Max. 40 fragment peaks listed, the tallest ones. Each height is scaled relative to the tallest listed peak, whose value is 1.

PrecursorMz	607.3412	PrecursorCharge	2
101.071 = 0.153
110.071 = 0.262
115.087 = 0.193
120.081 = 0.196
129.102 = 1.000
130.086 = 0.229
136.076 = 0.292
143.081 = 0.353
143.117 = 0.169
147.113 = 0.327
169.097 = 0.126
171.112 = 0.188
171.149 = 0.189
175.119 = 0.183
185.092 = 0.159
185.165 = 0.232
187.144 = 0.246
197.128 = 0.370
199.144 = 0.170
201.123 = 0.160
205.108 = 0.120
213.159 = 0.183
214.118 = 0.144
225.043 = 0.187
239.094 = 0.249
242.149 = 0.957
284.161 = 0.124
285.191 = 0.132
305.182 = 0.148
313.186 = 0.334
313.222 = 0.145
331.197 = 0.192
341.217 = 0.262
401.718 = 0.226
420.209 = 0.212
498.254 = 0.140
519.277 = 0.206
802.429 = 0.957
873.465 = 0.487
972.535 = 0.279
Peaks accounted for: 147.11 [y1 +K]; 305.18 [y3 +SA]; 420.21 [y4 +N[+0.9840]]; 519.28 [y5 +V]; 802.43 [y8 +PSV]; 401.72 [y8++]; 873.47 [y9 +A]; 972.54 [y10 +V]; 143.08 [b2 +AA]; 242.15 [b3 +V]; 341.22 [b4 +V]; 129.10 [y1-H2O]; 130.09 [y1-NH3]; 201.12 [y2-NH3]; 115.09 [a2]; 313.22 [a4]; 143.12 [AV-CO internal]; 169.10 [AP internal]; 171.11 [AV internal]; 171.15 [VV-CO internal]; 185.09 [PS internal]; 199.14 [VV internal]; 284.16 [PSV internal]; 498.25 [PSVVN[+0.9840] internal]
Interpretation: AAVVAPSVVN[+0.9840]SAK
Certainty: 0.99
Modified residues: deamidation on N10 | Elemental formula: C53H92N14O18 | Precursor mass error: -2.9 ppm | Species: Drosophila melanogaster

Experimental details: Taxon: Drosophila melanogaster. The digest was prepared with trypsin. The fragmentation method was HCD, and the measurements were made on Q Exactive.